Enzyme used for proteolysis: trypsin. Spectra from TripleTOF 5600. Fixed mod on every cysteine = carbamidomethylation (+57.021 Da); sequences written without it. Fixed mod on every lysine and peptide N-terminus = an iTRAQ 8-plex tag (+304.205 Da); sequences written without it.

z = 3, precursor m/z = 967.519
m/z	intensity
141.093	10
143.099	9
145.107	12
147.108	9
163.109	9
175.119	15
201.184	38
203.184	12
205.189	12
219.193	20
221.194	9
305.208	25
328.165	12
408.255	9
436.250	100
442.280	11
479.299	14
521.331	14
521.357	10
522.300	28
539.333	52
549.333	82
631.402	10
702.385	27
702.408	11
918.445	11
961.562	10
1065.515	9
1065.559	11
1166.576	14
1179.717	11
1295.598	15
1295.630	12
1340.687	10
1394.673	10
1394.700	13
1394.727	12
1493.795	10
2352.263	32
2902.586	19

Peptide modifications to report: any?
Nope.

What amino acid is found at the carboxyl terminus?
Arginine, R.

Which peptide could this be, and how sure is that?
1. MIPTKPMVVETFSEYPPLGR, probability 0.99

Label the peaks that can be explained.
175.119: y1 | 442.280: y4 | 539.333: y5 | 702.385: y6 | 918.445: y8 | 1065.515: y9 | 1166.576: y10 | 1295.630: y11 | 1394.700: y12 | 1493.795: y13 | 2352.263: y18 | 436.250: b1 | 549.333: b2 | 1179.717: b5 | 522.300: y5-NH3 | 408.255: a1 | 521.331: a2 | 961.562: p-H2O³⁺ | 328.165: int(PMV) | 631.402: int(PTK) | 305.208: tag ion